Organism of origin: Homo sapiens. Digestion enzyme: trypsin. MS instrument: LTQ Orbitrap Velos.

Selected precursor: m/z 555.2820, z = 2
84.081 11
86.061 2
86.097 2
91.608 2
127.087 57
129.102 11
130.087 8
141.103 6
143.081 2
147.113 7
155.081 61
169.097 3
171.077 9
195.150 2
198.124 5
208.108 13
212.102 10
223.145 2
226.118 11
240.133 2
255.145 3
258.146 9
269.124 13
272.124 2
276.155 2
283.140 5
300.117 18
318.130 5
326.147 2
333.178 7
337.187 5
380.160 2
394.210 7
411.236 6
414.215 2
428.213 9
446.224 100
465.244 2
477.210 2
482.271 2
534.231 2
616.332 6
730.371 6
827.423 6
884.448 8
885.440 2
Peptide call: GPAGPNGIP[Oxidation]GEK (prob. 0.90)
Formula: C47H76N14O17
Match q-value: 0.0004
Species: Homo sapiens
Precursor neutral mass: 1108.549 Da
Peak identities:
147.113: y1
276.155: y2
333.178: y3
446.224: y4
616.332: y6
730.371: y7
827.423: y8
414.215: y8^2
884.448: y9
155.081: b2
226.118: b3
283.140: b4
129.102: y1-H2O
130.087: y1-NH3
258.146: y2-H2O
428.213: y4-H2O
208.108: b3-H2O
477.210: b6-NH3
534.231: b7-NH3
127.087: a2
198.124: a3
255.145: a4
141.103: internal-PA-CO
143.081: internal-P[Oxidation]G-CO
169.097: internal-PA
171.077: internal-P[Oxidation]G
212.102: internal-PN
269.124: internal-GPN
300.117: internal-P[Oxidation]GE
326.147: internal-GPNG
84.081: immonium K-NH3
86.097: immonium L/I